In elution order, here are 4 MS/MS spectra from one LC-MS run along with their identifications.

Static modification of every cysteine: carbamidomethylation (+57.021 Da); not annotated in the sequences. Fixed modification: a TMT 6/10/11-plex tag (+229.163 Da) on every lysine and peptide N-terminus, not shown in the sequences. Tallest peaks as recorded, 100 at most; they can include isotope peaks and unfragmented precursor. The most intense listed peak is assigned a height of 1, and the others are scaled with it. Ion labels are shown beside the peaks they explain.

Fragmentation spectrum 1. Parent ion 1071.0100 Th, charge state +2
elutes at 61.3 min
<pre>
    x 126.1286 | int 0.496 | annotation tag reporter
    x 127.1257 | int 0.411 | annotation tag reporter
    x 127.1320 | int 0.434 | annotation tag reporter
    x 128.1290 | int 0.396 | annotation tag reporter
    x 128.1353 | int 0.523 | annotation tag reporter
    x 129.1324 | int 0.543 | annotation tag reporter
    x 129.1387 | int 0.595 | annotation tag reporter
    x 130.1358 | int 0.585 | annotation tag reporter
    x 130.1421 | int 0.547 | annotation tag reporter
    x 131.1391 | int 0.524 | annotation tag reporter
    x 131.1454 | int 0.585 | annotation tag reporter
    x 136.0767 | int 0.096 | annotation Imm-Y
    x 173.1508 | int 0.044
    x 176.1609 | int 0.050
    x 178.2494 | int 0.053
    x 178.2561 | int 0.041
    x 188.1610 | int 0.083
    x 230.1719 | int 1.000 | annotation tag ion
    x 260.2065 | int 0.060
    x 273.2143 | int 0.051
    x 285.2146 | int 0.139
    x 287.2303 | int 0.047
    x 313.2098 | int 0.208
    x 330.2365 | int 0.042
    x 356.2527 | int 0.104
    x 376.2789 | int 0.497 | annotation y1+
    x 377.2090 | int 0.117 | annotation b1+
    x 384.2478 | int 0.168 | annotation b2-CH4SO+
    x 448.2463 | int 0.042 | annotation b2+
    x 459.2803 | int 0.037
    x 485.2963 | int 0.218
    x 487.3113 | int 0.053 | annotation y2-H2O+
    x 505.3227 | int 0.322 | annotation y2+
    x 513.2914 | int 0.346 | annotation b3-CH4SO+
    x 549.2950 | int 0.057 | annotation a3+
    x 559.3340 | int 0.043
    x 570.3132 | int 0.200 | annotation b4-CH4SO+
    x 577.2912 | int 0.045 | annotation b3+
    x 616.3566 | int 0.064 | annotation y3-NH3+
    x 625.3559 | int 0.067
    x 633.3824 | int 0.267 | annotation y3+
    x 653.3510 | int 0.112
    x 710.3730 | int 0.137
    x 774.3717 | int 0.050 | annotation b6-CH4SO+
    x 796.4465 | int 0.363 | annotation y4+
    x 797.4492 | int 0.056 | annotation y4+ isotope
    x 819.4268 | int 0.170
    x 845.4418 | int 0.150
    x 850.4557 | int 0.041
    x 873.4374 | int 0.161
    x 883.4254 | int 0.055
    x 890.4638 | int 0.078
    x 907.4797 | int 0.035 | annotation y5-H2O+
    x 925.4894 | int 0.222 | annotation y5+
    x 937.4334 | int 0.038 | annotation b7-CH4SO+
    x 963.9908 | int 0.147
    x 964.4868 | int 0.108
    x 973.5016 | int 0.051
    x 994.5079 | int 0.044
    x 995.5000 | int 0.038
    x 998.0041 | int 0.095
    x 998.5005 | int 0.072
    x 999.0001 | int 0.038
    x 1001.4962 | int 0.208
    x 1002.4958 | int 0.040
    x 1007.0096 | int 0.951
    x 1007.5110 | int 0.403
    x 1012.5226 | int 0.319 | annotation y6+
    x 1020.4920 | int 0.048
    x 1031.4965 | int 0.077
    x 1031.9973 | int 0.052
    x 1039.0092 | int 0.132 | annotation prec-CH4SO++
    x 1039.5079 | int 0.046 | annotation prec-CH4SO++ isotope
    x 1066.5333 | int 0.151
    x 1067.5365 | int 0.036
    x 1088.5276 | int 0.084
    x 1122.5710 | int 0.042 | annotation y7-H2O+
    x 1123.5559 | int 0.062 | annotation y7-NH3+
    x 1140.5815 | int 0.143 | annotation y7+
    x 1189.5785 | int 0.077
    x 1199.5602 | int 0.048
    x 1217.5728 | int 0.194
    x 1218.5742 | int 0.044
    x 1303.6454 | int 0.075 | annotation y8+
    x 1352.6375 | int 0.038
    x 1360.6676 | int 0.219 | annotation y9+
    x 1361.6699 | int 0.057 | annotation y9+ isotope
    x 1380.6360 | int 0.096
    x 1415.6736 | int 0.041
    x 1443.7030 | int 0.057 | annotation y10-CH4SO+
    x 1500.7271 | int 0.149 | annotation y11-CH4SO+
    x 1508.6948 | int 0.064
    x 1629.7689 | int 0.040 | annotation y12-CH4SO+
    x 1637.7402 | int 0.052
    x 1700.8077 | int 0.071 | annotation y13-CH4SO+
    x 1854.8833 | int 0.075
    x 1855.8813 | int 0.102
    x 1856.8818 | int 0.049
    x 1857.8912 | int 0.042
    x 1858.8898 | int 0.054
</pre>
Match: M(+15.99)AEGM(+15.99)GYQSEYQEK
Estimated probability: 0.99
Other candidates: none
Cleavages seen: 12 of 13; Species: Desulfitobacterium hafniense; Order not shown by the fragments: G4-M5

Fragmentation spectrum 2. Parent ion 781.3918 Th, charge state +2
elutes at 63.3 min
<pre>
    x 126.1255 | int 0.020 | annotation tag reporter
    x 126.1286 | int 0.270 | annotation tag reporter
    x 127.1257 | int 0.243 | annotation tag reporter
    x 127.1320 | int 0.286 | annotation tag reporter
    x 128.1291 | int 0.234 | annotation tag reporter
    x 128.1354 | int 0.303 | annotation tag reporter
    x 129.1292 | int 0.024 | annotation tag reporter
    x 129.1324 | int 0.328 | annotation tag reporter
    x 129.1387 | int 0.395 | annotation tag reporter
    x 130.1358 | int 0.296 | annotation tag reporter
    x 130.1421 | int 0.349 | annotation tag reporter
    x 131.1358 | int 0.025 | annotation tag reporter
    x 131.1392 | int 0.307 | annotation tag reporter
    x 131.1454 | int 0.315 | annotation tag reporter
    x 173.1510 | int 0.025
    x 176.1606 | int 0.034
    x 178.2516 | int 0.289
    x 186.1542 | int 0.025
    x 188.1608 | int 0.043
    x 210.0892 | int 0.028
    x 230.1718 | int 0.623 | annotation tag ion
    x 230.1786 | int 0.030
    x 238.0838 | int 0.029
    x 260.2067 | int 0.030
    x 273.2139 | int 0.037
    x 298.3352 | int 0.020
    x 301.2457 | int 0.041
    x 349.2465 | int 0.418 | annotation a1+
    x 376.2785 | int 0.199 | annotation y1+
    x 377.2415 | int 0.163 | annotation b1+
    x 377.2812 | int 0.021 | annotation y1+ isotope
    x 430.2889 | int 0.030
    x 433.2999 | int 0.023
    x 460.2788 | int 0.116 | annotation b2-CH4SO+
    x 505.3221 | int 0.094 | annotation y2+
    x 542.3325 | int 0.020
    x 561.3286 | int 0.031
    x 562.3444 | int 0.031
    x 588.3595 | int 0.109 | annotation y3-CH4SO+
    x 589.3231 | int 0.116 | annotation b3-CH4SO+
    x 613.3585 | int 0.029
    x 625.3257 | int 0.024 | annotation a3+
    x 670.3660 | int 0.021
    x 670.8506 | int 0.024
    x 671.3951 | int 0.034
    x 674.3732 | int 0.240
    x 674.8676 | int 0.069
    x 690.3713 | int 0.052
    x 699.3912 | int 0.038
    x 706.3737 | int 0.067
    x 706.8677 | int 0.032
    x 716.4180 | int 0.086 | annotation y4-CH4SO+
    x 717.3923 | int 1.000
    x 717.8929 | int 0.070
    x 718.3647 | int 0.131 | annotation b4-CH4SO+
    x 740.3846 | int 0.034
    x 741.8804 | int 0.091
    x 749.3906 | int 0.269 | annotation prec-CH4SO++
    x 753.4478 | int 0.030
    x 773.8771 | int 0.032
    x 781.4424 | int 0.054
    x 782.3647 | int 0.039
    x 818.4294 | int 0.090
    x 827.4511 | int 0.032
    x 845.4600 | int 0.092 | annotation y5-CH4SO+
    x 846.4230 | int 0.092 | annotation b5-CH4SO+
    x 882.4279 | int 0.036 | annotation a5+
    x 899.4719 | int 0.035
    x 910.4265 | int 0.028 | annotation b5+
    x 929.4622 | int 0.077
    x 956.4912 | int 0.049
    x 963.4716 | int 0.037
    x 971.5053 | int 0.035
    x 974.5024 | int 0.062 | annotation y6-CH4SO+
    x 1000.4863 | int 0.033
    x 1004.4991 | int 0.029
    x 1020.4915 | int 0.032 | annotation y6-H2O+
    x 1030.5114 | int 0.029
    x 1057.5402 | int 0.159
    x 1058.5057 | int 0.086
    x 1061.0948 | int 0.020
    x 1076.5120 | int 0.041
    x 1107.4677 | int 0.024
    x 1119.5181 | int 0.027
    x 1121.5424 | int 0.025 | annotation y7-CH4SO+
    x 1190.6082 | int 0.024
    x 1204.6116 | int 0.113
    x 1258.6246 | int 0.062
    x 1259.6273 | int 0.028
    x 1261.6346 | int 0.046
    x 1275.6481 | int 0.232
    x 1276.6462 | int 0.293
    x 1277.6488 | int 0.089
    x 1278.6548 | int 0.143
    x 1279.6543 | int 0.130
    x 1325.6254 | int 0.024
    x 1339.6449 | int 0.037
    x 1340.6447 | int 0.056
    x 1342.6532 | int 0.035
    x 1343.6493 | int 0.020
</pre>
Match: FM(+15.99)EEQM(+15.99)EK
Estimated probability: 0.90
Other candidates: none
Cleavages seen: 4 of 7; Species: Desulfitobacterium hafniense; Order not shown by the fragments: M2-Q5

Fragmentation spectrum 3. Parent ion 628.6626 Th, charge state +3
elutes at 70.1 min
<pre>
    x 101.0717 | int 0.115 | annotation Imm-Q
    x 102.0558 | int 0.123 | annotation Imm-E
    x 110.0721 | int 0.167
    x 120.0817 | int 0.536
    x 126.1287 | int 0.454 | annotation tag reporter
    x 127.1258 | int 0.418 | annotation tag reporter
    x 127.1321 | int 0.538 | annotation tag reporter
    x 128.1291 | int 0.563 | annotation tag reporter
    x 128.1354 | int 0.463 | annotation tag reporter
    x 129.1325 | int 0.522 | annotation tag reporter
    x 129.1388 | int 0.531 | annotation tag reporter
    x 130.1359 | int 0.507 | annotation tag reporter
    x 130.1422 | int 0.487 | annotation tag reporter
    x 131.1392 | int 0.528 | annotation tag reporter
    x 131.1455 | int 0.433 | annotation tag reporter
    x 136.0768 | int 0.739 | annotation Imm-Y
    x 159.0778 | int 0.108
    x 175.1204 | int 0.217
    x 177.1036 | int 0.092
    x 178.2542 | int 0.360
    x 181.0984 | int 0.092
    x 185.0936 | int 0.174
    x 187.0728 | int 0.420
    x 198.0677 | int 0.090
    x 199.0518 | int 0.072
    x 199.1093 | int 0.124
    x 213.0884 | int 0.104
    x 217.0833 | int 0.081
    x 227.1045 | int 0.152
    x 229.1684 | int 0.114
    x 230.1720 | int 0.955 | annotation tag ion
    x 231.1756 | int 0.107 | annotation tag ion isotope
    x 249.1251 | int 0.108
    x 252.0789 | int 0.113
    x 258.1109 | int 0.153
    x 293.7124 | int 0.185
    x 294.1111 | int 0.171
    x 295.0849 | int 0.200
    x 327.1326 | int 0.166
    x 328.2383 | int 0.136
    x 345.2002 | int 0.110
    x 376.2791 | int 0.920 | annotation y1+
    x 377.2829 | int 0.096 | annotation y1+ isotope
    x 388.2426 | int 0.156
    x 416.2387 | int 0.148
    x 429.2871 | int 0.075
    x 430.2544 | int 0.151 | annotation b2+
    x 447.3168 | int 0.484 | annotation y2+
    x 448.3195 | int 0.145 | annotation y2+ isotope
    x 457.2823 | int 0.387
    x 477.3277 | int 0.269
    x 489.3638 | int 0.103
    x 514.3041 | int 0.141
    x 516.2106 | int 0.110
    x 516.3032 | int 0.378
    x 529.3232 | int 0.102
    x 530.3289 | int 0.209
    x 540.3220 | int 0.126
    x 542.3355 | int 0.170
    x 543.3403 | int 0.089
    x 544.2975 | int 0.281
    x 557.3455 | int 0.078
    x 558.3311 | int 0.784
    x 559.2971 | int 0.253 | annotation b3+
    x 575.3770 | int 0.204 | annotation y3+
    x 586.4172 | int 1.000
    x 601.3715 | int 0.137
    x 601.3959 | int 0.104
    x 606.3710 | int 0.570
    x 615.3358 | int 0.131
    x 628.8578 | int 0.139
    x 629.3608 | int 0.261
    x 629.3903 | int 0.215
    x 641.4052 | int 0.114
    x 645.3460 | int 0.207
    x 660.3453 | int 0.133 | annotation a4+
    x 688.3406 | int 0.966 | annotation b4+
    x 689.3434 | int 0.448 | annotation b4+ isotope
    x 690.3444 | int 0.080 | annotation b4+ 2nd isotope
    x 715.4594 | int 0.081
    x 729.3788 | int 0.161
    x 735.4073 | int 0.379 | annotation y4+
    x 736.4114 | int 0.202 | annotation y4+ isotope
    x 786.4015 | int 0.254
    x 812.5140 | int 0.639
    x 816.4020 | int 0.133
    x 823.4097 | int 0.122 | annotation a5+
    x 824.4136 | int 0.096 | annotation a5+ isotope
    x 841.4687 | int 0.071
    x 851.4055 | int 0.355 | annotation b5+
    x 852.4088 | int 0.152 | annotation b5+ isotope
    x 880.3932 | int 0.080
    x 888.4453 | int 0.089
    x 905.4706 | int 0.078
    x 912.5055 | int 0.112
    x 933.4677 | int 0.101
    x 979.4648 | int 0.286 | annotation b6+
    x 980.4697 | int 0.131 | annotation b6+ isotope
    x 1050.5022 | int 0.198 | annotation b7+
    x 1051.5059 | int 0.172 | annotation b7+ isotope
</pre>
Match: AEEEYQAVCQAK
Estimated probability: 0.99
Other candidates: none
Cleavages seen: 10 of 11; Species: Desulfitobacterium hafniense; Order not shown by the fragments: A1-E2

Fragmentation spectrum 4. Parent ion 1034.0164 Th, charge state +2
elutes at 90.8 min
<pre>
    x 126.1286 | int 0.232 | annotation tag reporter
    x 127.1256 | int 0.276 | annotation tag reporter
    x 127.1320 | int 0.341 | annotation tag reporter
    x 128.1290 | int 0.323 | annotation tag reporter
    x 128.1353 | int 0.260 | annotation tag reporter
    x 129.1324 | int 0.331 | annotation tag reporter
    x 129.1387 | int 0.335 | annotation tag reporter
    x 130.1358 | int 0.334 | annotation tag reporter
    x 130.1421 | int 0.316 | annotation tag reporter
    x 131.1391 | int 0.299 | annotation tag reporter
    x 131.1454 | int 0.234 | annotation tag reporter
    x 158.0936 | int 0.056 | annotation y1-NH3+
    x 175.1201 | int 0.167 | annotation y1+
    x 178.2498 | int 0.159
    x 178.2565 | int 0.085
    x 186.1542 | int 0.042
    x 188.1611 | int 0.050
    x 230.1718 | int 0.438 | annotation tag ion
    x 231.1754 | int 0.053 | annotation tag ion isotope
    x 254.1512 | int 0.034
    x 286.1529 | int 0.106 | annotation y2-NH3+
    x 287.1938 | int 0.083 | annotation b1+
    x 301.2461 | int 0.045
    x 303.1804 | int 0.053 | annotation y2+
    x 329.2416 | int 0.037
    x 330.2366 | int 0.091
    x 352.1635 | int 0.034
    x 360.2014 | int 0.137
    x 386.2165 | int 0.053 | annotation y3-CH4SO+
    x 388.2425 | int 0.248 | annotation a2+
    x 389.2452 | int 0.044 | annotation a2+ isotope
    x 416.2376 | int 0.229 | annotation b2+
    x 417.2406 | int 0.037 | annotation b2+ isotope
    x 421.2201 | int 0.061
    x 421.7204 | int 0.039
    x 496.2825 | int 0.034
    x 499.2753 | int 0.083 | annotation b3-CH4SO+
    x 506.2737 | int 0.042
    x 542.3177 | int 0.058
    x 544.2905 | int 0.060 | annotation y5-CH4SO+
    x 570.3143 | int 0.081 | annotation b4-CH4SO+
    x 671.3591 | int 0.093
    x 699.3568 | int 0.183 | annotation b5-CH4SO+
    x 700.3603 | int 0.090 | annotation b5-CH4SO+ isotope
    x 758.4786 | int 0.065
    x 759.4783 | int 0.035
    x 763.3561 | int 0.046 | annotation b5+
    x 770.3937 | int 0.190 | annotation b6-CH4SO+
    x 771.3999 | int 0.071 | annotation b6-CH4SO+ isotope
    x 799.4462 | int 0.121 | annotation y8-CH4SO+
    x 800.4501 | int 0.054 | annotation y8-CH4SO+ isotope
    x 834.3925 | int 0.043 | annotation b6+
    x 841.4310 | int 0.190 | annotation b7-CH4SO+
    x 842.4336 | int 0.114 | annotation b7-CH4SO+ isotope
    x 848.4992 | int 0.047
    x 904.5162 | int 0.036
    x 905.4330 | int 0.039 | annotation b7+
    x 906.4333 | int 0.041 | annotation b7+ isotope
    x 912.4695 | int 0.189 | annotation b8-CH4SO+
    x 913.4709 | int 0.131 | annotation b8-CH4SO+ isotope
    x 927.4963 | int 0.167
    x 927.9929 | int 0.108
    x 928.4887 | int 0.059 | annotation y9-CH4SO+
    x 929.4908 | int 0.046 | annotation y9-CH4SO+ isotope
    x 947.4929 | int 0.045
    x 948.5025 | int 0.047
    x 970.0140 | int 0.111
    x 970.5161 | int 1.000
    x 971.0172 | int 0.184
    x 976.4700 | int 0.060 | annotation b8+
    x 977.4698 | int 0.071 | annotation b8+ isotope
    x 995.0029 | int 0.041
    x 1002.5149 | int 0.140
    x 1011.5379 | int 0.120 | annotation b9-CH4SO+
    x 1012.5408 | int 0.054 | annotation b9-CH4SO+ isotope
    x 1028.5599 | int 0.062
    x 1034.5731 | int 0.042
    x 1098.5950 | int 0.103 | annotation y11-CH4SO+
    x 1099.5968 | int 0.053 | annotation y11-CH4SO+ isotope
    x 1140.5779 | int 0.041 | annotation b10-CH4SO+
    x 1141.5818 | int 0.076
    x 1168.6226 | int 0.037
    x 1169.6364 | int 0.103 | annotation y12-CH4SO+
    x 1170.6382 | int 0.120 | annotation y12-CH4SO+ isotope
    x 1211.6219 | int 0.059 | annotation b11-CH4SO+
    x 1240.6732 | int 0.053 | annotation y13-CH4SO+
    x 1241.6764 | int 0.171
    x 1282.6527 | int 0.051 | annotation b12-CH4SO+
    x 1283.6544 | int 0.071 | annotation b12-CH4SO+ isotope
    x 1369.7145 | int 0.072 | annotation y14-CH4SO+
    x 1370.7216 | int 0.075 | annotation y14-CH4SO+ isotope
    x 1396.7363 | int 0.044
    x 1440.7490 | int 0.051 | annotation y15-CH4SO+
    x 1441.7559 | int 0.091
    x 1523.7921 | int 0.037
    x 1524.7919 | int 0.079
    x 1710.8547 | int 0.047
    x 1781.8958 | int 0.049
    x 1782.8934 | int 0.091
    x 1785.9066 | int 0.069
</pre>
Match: GEM(+15.99)AEAAAVEAALASM(+15.99)QR
Estimated probability: 0.90
Other candidates: none
Cleavages seen: 8 of 17; Species: Desulfitobacterium hafniense; Order not shown by the fragments: M3-E5, V9-M16

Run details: Sample from Desulfitobacterium hafniense DCB-2. Conditions of this sample: strain: DCB-2; material: cells; extract: OFF-Gel peptide fraction; fraction: 01. The peptides result from digestion with trypsin. Fragmentation: HCD; instrument: Orbitrap Fusion Lumos.